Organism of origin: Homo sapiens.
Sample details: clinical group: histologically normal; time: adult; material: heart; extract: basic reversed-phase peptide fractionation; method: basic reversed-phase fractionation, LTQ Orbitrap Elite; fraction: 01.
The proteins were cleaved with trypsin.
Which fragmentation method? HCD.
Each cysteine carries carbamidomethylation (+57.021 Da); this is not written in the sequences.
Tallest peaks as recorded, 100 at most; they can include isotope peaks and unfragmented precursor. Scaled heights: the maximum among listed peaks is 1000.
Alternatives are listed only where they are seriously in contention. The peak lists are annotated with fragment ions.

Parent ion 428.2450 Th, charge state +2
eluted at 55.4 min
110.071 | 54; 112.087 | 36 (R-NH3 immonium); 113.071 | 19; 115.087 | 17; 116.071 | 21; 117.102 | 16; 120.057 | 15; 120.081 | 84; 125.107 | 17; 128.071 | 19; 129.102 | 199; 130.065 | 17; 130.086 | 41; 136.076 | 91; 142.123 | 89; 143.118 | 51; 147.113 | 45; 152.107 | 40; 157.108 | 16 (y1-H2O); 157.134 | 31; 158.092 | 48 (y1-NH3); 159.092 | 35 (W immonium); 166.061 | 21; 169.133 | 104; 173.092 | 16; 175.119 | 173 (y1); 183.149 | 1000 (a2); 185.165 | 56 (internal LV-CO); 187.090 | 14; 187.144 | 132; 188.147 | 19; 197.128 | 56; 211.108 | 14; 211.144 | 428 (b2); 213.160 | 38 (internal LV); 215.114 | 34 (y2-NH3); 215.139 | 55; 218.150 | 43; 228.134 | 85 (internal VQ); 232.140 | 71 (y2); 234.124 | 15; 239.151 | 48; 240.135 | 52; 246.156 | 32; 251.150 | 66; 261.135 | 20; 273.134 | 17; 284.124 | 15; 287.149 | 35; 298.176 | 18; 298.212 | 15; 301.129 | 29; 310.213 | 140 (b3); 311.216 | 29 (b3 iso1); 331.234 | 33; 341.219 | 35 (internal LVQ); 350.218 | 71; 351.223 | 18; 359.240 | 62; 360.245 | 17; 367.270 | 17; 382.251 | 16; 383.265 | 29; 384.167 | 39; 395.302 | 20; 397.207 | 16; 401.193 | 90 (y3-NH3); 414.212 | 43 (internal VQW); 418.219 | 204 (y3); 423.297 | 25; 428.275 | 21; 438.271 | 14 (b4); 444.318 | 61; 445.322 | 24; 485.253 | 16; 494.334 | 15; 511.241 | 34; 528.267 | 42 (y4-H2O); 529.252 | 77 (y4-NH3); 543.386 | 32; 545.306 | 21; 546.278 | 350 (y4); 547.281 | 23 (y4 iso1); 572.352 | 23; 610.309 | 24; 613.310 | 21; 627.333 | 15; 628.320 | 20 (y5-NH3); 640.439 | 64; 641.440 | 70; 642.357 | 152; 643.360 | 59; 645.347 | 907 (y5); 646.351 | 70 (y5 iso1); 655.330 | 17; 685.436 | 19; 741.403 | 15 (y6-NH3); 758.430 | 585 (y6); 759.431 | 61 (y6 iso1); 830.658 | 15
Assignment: PLVQWGR, probability 99%
Modifications: none | Monoisotopic mass: 854.4763 Da | Source protein: Inactive ADP-ribosyltransferase ARH2 (ADPRHL1, Q8NDY3) | Residues: 188-194 | Order not shown by the fragments: none